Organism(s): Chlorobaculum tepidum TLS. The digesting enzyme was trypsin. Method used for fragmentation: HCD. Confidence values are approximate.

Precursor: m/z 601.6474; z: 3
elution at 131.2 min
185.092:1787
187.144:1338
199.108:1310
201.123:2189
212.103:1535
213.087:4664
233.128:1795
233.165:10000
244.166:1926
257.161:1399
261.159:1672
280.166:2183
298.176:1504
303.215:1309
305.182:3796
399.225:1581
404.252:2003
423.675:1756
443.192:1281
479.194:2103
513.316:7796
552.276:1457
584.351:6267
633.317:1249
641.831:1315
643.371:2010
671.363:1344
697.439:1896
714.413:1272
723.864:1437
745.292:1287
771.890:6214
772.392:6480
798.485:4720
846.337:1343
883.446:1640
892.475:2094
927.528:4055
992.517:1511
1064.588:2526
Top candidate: FLPYW(+31.99)HETIAPQIR
Conf.: 0.90
Precursor error: +2.9 ppm
Bond coverage: 8 of 13
Source protein: 2,3-bisphosphoglycerate-dependent phosphoglycerate mutase (gpmA, Q8KFC8)
Location: 159-172
Organism: Chlorobaculum tepidum
Ion assignments: 233.165 [a2] | 513.316 [y4] | 772.392 [y12^2 13C] | 584.351 [y5] | 771.890 [y12^2] | 798.485 [y7] | 927.528 [y8] | 1064.588 [y9] | 479.194 [internal-PYW(+31.99)] | 697.439 [y6] | 261.159 [b2] | 257.161 [y4^2] | 641.831 [y10^2] | 745.292 [internal-PYW(+31.99)HE] | 633.317 [y10-NH3^2]